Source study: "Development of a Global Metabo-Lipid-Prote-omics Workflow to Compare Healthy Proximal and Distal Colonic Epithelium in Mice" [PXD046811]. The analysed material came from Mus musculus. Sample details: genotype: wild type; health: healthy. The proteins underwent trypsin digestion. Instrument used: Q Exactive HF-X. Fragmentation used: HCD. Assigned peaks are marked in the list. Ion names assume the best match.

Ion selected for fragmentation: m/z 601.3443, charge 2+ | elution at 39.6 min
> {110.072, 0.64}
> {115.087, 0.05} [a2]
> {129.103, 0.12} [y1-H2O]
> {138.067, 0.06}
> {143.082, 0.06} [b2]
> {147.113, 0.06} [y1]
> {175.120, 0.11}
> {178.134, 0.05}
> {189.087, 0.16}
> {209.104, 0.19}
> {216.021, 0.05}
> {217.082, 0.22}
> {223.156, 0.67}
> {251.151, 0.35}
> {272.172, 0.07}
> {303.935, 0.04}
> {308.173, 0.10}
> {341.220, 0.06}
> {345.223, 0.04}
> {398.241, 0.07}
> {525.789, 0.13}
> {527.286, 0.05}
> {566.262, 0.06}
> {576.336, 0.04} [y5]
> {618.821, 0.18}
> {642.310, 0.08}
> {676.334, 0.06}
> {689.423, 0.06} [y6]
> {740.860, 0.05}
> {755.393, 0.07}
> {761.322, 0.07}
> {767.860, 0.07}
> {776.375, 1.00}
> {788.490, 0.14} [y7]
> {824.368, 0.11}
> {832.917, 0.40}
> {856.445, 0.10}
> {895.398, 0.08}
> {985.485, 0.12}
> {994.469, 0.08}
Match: AAN(+0.98)GVVLATEKK
Estimated probability: 80%
Close rivals: none
Measured neutral mass: 1200.674 Da